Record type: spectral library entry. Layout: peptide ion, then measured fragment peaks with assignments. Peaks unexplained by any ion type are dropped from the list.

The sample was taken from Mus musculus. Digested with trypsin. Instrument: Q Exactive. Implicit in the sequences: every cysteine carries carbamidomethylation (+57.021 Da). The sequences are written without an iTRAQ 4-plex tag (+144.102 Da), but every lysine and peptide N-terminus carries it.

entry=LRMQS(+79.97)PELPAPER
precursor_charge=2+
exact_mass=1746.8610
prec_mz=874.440
112.087: 13 imm(R-NH3); 145.109: 7 tag ion; 157.108: 3 y1-H2O+
158.092: 3 y1-NH3+; 169.097: 2 PA internal; 175.119: 52 y1+
199.108: 6 PE-CO internal; 227.103: 16 PE internal; 384.188: 26 y3-NH3+
395.191: 2 PAPE internal; 397.268: 8 b2-NH3+; 401.214: 12 y3+
414.295: 11 b2+; 472.251: 3 y4+; 484.759: 6 b7-H3PO4++
517.342: 3 a3+; 528.308: 2 b3-NH3+; 541.303: 3 b8-H3PO4++
545.333: 5 b3+; 552.277: 7 y5-NH3+; 569.304: 24 y5+
656.366: 3 b4-NH3+; 682.388: 30 y6+; 742.416: 39 b5-H3PO4+
825.450: 82 prec-H3PO4++; 825.950: 100 prec-H3PO4++ 13C; 890.470: 2 y8-H2O+
908.482: 39 y8+; 968.510: 13 b7-H3PO4+; 977.503: 5 y9-H3PO4+
1081.588: 6 b8-H3PO4+; 1236.603: 10 y11-H3PO4+; 1249.676: 5 b10-H3PO4+
$$$$
Confidence: very high, 99%

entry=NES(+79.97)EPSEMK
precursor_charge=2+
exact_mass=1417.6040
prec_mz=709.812
102.055: 7 imm(E); 145.109: 56 tag ion; 231.160: 7 a1+
259.154: 46 b1+; 274.188: 15 y1-NH3+; 291.215: 89 y1+
296.124: 13 EPS-H2O internal; 314.135: 7 EPS internal; 360.200: 19 a2+
388.195: 40 b2+; 422.257: 76 y2+; 457.217: 44 b3-H3PO4+
533.286: 12 y3-H2O+; 551.300: 14 y3+; 586.258: 45 b4-H3PO4+
638.331: 16 y4+; 660.822: 42 prec-H3PO4++; 661.324: 53 prec-H3PO4++ 13C
717.371: 13 y5-H2O+; 735.383: 100 y5+; 770.347: 7 b6-H3PO4+
846.417: 8 y6-H2O+; 864.427: 6 y6+; 933.444: 28 y7-H3PO4+
1062.487: 6 y8-H3PO4+
$$$$
Confidence: very high, 99%

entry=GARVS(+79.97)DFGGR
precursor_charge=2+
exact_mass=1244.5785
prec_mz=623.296
112.087: 18 imm(R-NH3); 120.081: 9 imm(F); 145.109: 3 tag ion
157.109: 3 y1-H2O+; 158.093: 17 y1-NH3+; 175.119: 33 y1+
202.130: 3 b1+; 215.114: 4 y2-NH3+; 272.136: 10 y3-NH3+
289.162: 7 y3+; 356.696: 15 b6-H3PO4++; 412.243: 11 b3-NH3+
419.204: 4 y4-NH3+; 429.270: 11 b3+; 436.231: 100 y4+
487.253: 3 b9-H3PO4++; 528.339: 4 b4+; 551.255: 3 y5+
574.307: 98 prec-H3PO4++; 597.359: 8 b5-H3PO4+; 620.279: 3 y6-H3PO4+
712.387: 37 b6-H3PO4+; 719.343: 3 y7-H3PO4+; 973.496: 3 b9-H3PO4+
$$$$
Confidence: very high, 99%

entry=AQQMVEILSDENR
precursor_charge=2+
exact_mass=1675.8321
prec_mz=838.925
101.071: 15 imm(Q); 102.055: 7 imm(E); 112.087: 20 imm(R-NH3)
145.109: 47 tag ion; 158.092: 19 y1-NH3+; 175.119: 66 y1+
188.150: 42 a1+; 216.145: 39 b1+; 229.118: 13 VE internal
229.129: 4 QQ-CO internal; 245.077: 5 DE internal; 257.125: 6 QQ internal
272.135: 22 y2-NH3+; 289.162: 58 y2+; 344.205: 37 b2+
360.158: 5 MVE internal; 400.195: 5 y3-H2O+; 401.177: 5 y3-NH3+
418.204: 72 y3+; 444.269: 23 a3+; 455.238: 11 b3-NH3+
472.264: 100 b3+; 516.204: 4 y4-NH3+; 533.229: 4 y4+
575.309: 20 a4+; 603.305: 56 b4+; 620.262: 19 y5+
702.372: 17 b5+; 733.347: 23 y6+; 830.418: 5 prec-NH3++
831.414: 35 b6+; 846.434: 21 y7+; 944.501: 7 b7+
975.478: 33 y8+; 1074.540: 34 y9+; 1205.583: 29 y10+
1316.612: 5 y11-NH3+; 1333.646: 5 y11+; 1444.671: 5 y12-NH3+
$$$$
Confidence: very high, 99%